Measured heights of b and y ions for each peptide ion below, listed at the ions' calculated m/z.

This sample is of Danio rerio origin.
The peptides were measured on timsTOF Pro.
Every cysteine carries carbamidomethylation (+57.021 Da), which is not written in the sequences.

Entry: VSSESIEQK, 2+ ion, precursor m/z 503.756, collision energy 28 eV
(275.171,60) (y2)|(403.182,13) (b4)|(404.214,30) (y3)|(490.214,15) (b5)|(517.298,38) (y4)|(604.330,43) (y5)|(732.341,7) (b7)|(733.373,18) (y6)
(820.405,77) (y7)|(907.437,100) (y8)

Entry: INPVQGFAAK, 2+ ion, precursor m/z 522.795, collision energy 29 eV
(218.150,34) (y2)|(228.134,5) (b2)|(289.187,27) (y3)|(325.187,62) (b3)|(424.255,5) (b4)|(436.255,18) (y4)|(493.277,100) (y5)|(621.336,80) (y6)
(720.404,18) (y7)|(817.457,54) (y8)|(827.441,15) (b8)|(931.500,14) (y9)

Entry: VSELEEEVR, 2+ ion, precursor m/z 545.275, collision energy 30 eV
(274.187,66) (y2)|(316.150,100) (b3)|(403.230,91) (y3)|(429.234,64) (b4)|(532.273,93) (y4)|(558.277,61) (b5)|(661.315,64) (y5)|(774.399,76) (y6)
(903.442,14) (y7)|(915.431,12) (b8)|(990.474,29) (y8)

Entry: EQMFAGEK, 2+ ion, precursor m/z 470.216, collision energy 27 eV
(258.108,85) (b2)|(276.155,32) (y2)|(333.177,100) (y3)|(389.149,33) (b3)|(404.214,80) (y4)|(536.217,91) (b4)|(551.282,67) (y5)|(664.276,93) (b6)
(682.323,60) (y6)|(793.319,14) (b7)|(810.381,23) (y7)

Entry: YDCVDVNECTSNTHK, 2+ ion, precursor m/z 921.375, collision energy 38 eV
(279.098,23) (b2)|(284.172,45) (y2)|(385.219,12) (y3)|(439.128,69) (b3)|(499.262,10) (y4)|(538.197,8) (b4)|(586.294,19) (y5)|(653.224,100) (b5)
(687.342,71) (y6)|(752.292,35) (b6)|(847.373,27) (y7)|(976.415,49) (y8)|(995.378,20) (b8)|(1090.458,70) (y9)|(1189.527,50) (y10)|(1304.554,37) (y11)
(1343.488,9) (b11)|(1403.622,33) (y12)

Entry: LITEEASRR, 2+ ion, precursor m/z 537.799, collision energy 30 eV
(227.175,13) (b2)|(328.223,7) (b3)|(418.252,29) (y3)|(457.266,13) (b4)|(489.289,43) (y4)|(586.308,15) (b5)|(618.332,27) (y5)|(657.345,17) (b6)
(747.374,42) (y6)|(848.422,100) (y7)|(900.479,12) (b8)|(961.506,12) (y8)

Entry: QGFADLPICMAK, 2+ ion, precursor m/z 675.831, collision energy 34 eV
(218.150,43) (y2)|(333.156,41) (b3)|(349.190,100) (y3)|(404.193,88) (b4)|(509.221,72) (y4)|(519.220,50) (b5)|(622.305,50) (y5)|(632.304,10) (b6)
(719.358,49) (y6)|(729.357,11) (b7)|(832.442,61) (y7)|(842.441,29) (b8)|(947.469,54) (y8)|(1002.471,9) (b9)|(1018.506,9) (y9)|(1165.574,27) (y10)
(1222.596,12) (y11)

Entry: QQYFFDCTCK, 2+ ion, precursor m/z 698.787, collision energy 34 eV
(307.143,100) (y2)|(408.191,33) (y3)|(420.188,38) (b3)|(568.222,20) (y4)|(683.249,54) (y5)|(830.317,41) (y6)|(977.386,59) (y7)|(1140.449,69) (y8)

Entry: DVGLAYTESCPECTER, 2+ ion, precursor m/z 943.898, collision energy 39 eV
(215.103,8) (b2)|(272.124,49) (b3)|(304.162,9) (y2)|(385.208,56) (b4)|(405.209,12) (y3)|(456.245,71) (b5)|(565.240,16) (y4)|(619.309,41) (b6)
(694.282,4) (y5)|(720.356,10) (b7)|(791.335,100) (y6)|(849.399,5) (b8)|(936.431,11) (b9)|(951.366,3) (y7)|(1038.398,51) (y8)|(1096.462,1) (b10)
(1167.441,4) (y9)|(1193.514,1) (b11)|(1268.488,2) (y10)|(1322.557,3) (b12)|(1431.552,5) (y11)|(1482.588,4) (b13)|(1502.589,3) (y12)|(1583.635,2) (b14)
(1672.694,1) (y14)

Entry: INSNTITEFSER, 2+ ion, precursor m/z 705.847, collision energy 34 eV
(228.134,40) (b2)|(315.166,43) (b3)|(391.194,59) (y3)|(429.209,35) (b4)|(530.257,100) (b5)|(538.262,38) (y4)|(643.341,8) (b6)|(667.305,77) (y5)
(744.389,7) (b7)|(768.352,47) (y6)|(881.436,8) (y7)|(982.484,16) (y8)|(1183.559,15) (y10)

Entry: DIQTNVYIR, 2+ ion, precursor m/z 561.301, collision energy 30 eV
(288.203,88) (y2)|(357.177,56) (b3)|(451.266,54) (y3)|(458.225,64) (b4)|(550.335,35) (y4)|(572.267,48) (b5)|(664.378,100) (y5)|(765.425,26) (y6)
(893.484,24) (y7)